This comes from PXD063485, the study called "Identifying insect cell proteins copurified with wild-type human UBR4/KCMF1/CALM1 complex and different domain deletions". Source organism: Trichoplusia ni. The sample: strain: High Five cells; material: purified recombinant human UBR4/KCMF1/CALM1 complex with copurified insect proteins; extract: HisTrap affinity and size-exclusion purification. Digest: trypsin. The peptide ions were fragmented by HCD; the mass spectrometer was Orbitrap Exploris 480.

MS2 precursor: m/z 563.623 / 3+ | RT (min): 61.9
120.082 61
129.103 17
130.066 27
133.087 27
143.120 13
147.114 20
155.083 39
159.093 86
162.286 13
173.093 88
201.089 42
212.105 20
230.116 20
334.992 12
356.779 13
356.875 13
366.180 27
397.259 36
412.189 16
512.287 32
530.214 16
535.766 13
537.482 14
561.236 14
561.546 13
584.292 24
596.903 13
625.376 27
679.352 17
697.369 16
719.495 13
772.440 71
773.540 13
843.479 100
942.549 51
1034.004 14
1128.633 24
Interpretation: AEQTMWVAFIDHLK
Posterior probability: 99%
Modifications: none; Molecular formula: C78H117N19O21S; Calculated monoisotopic mass: 1687.8392 Da; Intensity explained: 70%; Bond coverage: 9 of 13; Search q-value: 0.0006; Protein: Helicase SKI2W (LOC113499093, A0A7E5W3N4); Taxon: Trichoplusia ni; Observed mass: 1687.847 Da
Ions assigned: 120.082 = imm F, 129.103 = y1-18, 147.114 = y1, 159.093 = imm W, 173.093 = a2, 201.089 = b2, 212.105 = int(QT-18), 230.116 = int(QT), 366.180 = int(IDH), 397.259 = y3, 412.189 = b4-18, 512.287 = y4, 561.236 = b5, 625.376 = y5, 772.440 = y6, 843.479 = y7, 942.549 = y8, 1128.633 = y9